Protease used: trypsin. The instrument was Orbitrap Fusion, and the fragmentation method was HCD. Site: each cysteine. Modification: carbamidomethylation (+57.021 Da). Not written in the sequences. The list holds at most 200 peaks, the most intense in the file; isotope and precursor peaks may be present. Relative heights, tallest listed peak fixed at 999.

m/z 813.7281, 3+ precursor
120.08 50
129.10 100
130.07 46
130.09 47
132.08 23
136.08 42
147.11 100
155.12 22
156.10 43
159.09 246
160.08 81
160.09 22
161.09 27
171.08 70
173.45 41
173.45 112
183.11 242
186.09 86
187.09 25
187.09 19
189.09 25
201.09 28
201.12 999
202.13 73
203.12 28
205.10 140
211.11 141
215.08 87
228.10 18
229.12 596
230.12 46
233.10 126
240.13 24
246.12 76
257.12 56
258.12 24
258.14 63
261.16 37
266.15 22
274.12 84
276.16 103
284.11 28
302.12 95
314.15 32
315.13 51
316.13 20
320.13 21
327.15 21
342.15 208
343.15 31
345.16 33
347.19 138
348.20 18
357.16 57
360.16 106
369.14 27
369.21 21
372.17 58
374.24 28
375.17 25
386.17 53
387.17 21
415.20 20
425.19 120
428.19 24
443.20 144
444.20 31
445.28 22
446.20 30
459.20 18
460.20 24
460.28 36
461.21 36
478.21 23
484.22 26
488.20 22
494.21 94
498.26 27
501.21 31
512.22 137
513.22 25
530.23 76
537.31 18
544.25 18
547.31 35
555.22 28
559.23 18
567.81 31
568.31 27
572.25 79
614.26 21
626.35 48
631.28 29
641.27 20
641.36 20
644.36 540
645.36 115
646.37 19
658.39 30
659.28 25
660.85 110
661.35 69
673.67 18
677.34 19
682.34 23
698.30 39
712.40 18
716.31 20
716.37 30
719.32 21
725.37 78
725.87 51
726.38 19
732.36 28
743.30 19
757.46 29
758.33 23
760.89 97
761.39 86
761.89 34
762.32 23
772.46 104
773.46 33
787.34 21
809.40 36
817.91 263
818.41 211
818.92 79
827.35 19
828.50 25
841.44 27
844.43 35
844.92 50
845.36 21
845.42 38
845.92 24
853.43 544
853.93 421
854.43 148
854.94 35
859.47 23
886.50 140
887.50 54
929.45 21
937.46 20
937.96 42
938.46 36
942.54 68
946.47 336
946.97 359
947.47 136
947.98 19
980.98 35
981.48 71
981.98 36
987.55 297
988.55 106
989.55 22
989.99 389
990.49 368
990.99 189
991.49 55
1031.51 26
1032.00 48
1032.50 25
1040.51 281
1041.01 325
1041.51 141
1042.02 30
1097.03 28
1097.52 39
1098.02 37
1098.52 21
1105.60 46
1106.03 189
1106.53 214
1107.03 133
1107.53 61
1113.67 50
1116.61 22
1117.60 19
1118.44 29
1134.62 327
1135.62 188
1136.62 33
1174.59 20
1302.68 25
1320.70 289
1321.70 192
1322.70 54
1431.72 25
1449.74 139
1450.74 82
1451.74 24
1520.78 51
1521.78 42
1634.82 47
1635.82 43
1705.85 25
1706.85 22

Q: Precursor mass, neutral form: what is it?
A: Evaluating 3 × (m/z − 1.00728) gives 2438.162 Da.

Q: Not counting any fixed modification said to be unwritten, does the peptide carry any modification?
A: Modifications to report: none.

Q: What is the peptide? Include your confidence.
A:
#1 EVMTSWANAEWFTNKPSLAEK [confident, 99%]

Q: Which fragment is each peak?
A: 147.11 y(1)+ +K; 276.16 y(2)+ +E; 347.19 y(3)+ +A; 460.28 y(4)+ +L; 547.31 y(5)+ +S; 644.36 y(6)+ +P; 772.46 y(7)+ +K; 886.50 y(8)+ +N; 987.55 y(9)+ +T; 1134.62 y(10)+ +F; 567.81 y(10)++; 1320.70 y(11)+ +W; 660.85 y(11)++; 1449.74 y(12)+ +E; 725.37 y(12)++; 1520.78 y(13)+ +A; 760.89 y(13)++; 1634.82 y(14)+ +N; 817.91 y(14)++; 1705.85 y(15)+ +A; 853.43 y(15)++; 946.47 y(16)++ +W; 989.99 y(17)++ +S; 1040.51 y(18)++ +T; 1106.03 y(19)++ +M; 229.12 b(2)+ +EV; 360.16 b(3)+ +M; 461.21 b(4)+ +T; 129.10 y(1)-H2O+; 130.09 y(1)-NH3+; 258.14 y(2)-H2O+; 626.35 y(6)-H2O+; 1116.61 y(10)-H2O+; 1302.68 y(11)-H2O+; 1431.72 y(12)-H2O+; 716.37 y(12)-H2O++; 809.40 y(14)-NH3++; 844.43 y(15)-H2O++; 844.92 y(15)-NH3++; 937.46 y(16)-H2O++; 937.96 y(16)-NH3++; 980.98 y(17)-H2O++; 981.48 y(17)-NH3++; 1031.51 y(18)-H2O++; 1032.00 y(18)-NH3++; 1097.03 y(19)-H2O++; 211.11 b(2)-H2O+; 342.15 b(3)-H2O+; 443.20 b(4)-H2O+; 530.23 b(5)-H2O+; 716.31 b(6)-H2O+; 787.34 b(7)-H2O+; 201.12 a(2)+; 161.09 TS-CO internal; 171.08 TS-H2O internal; 186.09 AN internal; 189.09 TS internal; 201.09 AE internal; 205.10 MT-CO internal; 215.08 MT-H2O internal; 233.10 MT internal; 246.12 SW-CO internal; 257.12 ANA internal; 258.12 WA internal; 274.12 SW internal; 302.12 MTS-H2O internal; 315.13 NAE internal; 316.13 EW internal; 320.13 MTS internal; 327.15 SWA-H2O internal; 345.16 SWA internal; 357.16 TSW-H2O internal; 369.21 PSLA internal; 372.17 WAN internal; 375.17 TSW internal; 386.17 ANAE internal; 387.17 AEW internal; 446.20 TSWA internal; 459.20 SWAN internal; 498.26 PSLAE internal; 501.21 NAEW internal; 120.08 imm F; 159.09 imm W; 160.09 imm W iso1; 187.09 AN internal iso1; 202.13 a(2)+ iso1; 230.12 b(2)+ iso1; 343.15 b(3)-H2O+ iso1; 348.20 y(3)+ iso1; 444.20 b(4)-H2O+ iso1; 568.31 y(10)++ iso1; 645.36 y(6)+ iso1; 646.37 y(6)+ iso2; 661.35 y(11)++ iso1; 725.87 y(12)++ iso1; 726.38 y(12)++ iso2; 761.39 y(13)++ iso1; 761.89 y(13)++ iso2; 773.46 y(7)+ iso1; 818.41 y(14)++ iso1; 818.92 y(14)++ iso2; 845.42 y(15)-NH3++ iso1; 845.92 y(15)-NH3++ iso2; 853.93 y(15)++ iso1; 854.43 y(15)++ iso2; 854.94 y(15)++ iso3; 887.50 y(8)+ iso1; 938.46 y(16)-NH3++ iso1; 946.97 y(16)++ iso1; 947.47 y(16)++ iso2; 947.98 y(16)++ iso3; 981.98 y(17)-NH3++ iso1; 988.55 y(9)+ iso1; 989.55 y(9)+ iso2; 990.49 y(17)++ iso1; 990.99 y(17)++ iso2; 991.49 y(17)++ iso3; 1032.50 y(18)-NH3++ iso1; 1041.01 y(18)++ iso1; 1041.51 y(18)++ iso2; 1042.02 y(18)++ iso3; 1097.52 y(19)-H2O++ iso1; 1098.02 y(19)-H2O++ iso2; 1098.52 y(19)-H2O++ iso3; 1106.53 y(19)++ iso1; 1107.03 y(19)++ iso2; 1107.53 y(19)++ iso3; 1117.60 y(10)-H2O+ iso1; 1135.62 y(10)+ iso1; 1136.62 y(10)+ iso2; 1321.70 y(11)+ iso1; 1322.70 y(11)+ iso2; 1450.74 y(12)+ iso1; 1451.74 y(12)+ iso2; 1521.78 y(13)+ iso1; 1635.82 y(14)+ iso1; 1706.85 y(15)+ iso1

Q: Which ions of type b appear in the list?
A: b2, b3 and b4.

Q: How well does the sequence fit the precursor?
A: With a calculated m/z of 813.7265, the error comes to +2.0 ppm.

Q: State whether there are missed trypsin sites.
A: Count: 0.